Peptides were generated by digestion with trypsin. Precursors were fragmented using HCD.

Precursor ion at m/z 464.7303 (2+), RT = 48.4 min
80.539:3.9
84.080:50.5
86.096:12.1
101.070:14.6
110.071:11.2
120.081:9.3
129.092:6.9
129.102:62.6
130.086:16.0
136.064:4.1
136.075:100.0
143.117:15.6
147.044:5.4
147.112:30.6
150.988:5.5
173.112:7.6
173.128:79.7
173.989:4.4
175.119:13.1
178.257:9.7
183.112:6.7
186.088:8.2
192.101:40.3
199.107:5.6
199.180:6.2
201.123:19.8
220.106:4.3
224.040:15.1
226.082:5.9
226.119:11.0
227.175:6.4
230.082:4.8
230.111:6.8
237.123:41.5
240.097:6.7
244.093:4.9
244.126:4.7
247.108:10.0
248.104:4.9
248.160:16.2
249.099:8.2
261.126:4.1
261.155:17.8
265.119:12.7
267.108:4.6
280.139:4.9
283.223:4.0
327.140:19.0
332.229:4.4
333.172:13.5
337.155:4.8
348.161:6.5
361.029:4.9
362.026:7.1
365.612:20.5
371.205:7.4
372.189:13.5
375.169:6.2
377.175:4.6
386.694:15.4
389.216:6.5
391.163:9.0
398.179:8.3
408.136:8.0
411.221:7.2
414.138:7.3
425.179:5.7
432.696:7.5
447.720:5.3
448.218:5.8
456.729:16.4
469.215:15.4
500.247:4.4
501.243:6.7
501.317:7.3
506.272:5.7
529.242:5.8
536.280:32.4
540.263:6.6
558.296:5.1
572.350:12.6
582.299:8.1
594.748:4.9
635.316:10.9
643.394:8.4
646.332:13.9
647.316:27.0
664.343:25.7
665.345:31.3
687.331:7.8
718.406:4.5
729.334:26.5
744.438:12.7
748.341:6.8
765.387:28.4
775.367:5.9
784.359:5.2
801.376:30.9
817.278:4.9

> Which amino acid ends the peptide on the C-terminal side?
Lysine, K.

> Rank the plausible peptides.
{"YTQFQNK": "99%"}

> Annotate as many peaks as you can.
84.08,imm K-NH3
101.07,imm Q
120.08,imm F
129.10,y1-H2O
130.09,y1-NH3
136.08,imm Y
147.11,y1
237.12,a2
244.13,y2-NH3
247.11,b2-H2O
261.16,y2
265.12,b2
371.21,y3-H2O
372.19,y3-NH3
375.17,b3-H2O
389.22,y3
536.28,y4
647.32,y5-NH3
664.34,y5
765.39,y6

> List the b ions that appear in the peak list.
b2.

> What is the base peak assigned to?
m/z 136.075 represents imm Y, namely the immonium ion of tyrosine.

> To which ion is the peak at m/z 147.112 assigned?
At m/z 147.112: y1, corresponding to the last residue (K), charge 1+.